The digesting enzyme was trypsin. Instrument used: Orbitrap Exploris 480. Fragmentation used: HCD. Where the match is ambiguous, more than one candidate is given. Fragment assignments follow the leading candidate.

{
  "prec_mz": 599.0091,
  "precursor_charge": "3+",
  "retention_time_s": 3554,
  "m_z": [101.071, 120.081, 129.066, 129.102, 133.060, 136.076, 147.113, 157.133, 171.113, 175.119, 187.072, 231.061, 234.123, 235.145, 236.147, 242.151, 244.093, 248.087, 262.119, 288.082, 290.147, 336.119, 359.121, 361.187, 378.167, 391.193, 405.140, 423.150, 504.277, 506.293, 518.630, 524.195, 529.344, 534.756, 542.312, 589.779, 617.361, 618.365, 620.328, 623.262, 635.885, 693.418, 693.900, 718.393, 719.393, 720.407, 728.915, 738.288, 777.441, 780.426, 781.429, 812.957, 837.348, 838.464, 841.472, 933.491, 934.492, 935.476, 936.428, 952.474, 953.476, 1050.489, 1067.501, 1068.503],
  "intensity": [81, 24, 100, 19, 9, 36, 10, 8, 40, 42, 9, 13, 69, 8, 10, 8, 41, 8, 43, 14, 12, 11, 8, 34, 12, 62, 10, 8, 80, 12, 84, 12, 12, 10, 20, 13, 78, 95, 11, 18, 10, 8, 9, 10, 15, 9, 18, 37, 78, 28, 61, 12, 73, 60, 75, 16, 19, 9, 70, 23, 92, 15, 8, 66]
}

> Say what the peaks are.
- 175.12: y1
- 529.34: y5
- 635.89: y11²⁺
- 728.92: y13²⁺
- 777.44: y14²⁺
- 518.63: y14³⁺
- 812.96: y15²⁺
- 542.31: y15³⁺
- 841.47: y16²⁺
- 171.11: b2
- 242.15: b3
- 781.43: b8
- 720.41: y13-NH3²⁺
- 101.07: Q immonium

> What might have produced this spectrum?
IGAPADQKRTLDALGLR 0.99